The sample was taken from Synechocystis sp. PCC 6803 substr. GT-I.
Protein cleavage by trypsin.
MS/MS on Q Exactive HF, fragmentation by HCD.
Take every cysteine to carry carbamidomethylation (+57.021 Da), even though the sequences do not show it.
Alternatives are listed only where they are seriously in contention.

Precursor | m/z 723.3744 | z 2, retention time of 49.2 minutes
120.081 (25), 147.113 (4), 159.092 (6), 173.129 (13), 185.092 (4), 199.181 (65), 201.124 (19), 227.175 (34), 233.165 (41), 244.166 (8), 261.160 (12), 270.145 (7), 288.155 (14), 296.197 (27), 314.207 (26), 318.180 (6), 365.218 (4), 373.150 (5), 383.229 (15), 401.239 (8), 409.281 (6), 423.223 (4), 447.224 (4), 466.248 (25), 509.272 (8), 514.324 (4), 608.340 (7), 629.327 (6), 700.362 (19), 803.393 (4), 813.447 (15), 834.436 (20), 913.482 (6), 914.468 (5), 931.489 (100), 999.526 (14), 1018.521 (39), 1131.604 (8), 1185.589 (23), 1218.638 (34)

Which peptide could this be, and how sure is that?
FIGEWLAEQQPK
Confidence in the match: 99%

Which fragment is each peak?
120.081 immonium F, 147.113 y1, 159.092 immonium W, 233.165 a2, 244.166 y2, 261.160 b2, 318.180 b3, 373.150 internal GEW, 447.224 b4, 629.327 y5, 700.362 y6, 813.447 y7, 999.526 y8, 1185.589 y10
Another precursor seems to contribute: LISLSPPEVNTFK/2 at m/z 722.91, with 227.175 b2, 314.207 b3, 509.272 y4, 514.324 b5, 608.340 y5, 834.436 y7, 931.489 y8, 1018.521 y9, 1131.604 y10, 1218.638 y11